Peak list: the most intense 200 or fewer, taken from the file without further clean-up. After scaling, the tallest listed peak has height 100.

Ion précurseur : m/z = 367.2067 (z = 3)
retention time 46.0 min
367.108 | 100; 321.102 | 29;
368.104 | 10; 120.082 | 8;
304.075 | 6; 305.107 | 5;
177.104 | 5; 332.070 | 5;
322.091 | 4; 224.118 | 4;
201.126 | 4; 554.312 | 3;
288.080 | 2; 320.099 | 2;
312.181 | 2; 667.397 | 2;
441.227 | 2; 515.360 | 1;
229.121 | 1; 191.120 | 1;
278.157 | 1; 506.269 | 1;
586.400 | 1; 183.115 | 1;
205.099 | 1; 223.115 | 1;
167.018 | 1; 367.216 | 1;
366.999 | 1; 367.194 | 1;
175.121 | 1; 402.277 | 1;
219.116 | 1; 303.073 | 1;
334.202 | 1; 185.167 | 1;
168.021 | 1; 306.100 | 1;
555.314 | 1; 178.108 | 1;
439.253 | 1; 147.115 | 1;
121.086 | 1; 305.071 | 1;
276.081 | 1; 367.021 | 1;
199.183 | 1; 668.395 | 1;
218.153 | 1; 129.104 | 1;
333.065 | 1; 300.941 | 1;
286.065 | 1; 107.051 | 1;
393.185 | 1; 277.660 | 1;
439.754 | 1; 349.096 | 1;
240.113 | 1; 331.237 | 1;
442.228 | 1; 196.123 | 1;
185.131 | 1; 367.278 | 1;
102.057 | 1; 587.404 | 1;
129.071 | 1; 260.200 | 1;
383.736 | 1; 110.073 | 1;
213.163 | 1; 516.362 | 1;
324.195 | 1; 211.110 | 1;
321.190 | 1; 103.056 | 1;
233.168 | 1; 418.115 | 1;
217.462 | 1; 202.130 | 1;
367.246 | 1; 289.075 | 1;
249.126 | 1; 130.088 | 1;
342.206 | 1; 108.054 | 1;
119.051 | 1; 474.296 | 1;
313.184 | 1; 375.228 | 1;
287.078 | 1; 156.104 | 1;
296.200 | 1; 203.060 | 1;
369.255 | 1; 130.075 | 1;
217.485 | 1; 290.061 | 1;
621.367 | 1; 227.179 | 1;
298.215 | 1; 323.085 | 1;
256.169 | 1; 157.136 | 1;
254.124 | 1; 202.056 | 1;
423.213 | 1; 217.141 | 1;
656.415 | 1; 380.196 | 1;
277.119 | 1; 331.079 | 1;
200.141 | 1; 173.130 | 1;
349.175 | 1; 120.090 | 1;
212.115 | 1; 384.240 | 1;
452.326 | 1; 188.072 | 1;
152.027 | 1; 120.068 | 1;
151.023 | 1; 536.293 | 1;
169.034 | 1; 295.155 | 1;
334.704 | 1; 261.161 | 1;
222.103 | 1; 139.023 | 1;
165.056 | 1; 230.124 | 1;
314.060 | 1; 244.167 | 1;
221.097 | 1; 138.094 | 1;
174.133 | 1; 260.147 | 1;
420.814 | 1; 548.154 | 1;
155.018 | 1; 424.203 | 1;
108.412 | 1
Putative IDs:
* GFEVILEHR 0.99
Modified residues: none
Molecular formula: C50H78N14O14
Theoretical neutral mass: 1098.5822 Da
Explained intensity: 12%
Bonds covered: 7 of 8
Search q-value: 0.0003
Precursor neutral mass: 1098.598 Da
Annotation: imm. E 102.057, imm. H 110.073, imm. F 120.082, imm. F 13C 121.086, y1 175.121, a2 177.104, a2 13C 178.108, b2 205.099, y4++ 277.660, y2-NH3 295.155, y2 312.181, y2 13C 313.184, int. EVI-H2O 324.195, y5++ 334.202, y5++ 13C 334.704, int. EVI 342.206, y6-NH3++ 375.228, int. LEH 380.196, y6++ 383.736, y6++ 13C 384.240, y3-H2O 423.213, y3-NH3 424.203, y7-H2O++ 439.253, y7-H2O++ 13C 439.754, y3 441.227, y3 13C 442.228, y4 554.312, y4 13C 555.314, y5 667.397, y5 13C 668.395
Apparently also in the isolation window: FAIALAK/2 at m/z 367.24, with y1 147.115, y2 218.153, b2 219.116, y3 331.237, y4 402.277, y5 515.360, y6 586.400

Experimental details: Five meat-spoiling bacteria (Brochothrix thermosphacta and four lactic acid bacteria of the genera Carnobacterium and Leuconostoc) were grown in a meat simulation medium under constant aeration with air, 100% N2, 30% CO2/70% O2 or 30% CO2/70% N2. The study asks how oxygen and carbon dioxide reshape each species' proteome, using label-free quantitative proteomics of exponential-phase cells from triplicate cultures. Recorded for this sample: material: bacterial cells; medium: meat simulation medium; time: exponential growth phase. Proteins were cut into peptides with trypsin. Fragmentation: HCD; instrument: Q Exactive HF-X.